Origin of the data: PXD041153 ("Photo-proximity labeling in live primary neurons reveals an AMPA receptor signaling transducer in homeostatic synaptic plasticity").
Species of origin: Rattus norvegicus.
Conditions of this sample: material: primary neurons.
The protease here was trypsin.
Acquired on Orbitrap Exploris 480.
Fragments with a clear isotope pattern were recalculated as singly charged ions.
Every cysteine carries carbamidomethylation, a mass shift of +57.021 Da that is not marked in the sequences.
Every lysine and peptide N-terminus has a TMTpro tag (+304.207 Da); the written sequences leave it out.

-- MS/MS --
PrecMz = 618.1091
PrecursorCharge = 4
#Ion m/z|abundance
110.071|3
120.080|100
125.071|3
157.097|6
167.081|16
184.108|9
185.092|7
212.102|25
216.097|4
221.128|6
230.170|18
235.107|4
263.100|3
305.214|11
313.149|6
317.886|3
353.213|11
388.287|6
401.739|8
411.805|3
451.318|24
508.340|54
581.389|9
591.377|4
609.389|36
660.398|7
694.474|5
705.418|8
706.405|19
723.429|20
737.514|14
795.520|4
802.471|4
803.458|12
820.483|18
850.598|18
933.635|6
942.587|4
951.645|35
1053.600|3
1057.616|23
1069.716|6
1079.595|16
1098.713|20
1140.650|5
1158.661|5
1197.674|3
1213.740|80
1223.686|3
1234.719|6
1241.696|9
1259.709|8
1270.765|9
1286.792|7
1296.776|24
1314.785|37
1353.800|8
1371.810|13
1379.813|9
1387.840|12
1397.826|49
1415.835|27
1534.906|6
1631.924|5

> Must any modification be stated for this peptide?
No.

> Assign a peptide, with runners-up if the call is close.
KLTFDTTFSPNTGK (99%)

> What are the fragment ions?
m/z 451.318: y(1)+
m/z 508.340: y(2)+
m/z 609.389: y(3)+
m/z 723.429: y(4)+
m/z 820.483: y(5)+
m/z 737.514: b(1)+
m/z 850.598: b(2)+
m/z 951.645: b(3)+
m/z 1098.713: b(4)+
m/z 1213.740: b(5)+
m/z 1314.785: b(6)+
m/z 1415.835: b(7)+
m/z 591.377: y(3)-H2O+
m/z 705.418: y(4)-H2O+
m/z 706.405: y(4)-NH3+
m/z 353.213: y(4)-H2O++
m/z 802.471: y(5)-H2O+
m/z 803.458: y(5)-NH3+
m/z 401.739: y(5)-H2O++
m/z 933.635: b(3)-H2O+
m/z 1296.776: b(6)-H2O+
m/z 1397.826: b(7)-H2O+
m/z 1631.924: b(9)-H2O+
m/z 1286.792: a(6)+
m/z 1387.840: a(7)+
m/z 157.097: int SP-CO
m/z 167.081: int SP-H2O
m/z 184.108: int PN-CO
m/z 185.092: int SP
m/z 212.102: int PN
m/z 216.097: int NT
m/z 235.107: int FS
m/z 263.100: int FD
m/z 313.149: int PNT
m/z 120.080: imm F
m/z 305.214: intact tag

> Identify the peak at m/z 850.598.
m/z 850.598 is due to b(2)+, that is, the first 2 residues (KL), charge 1+.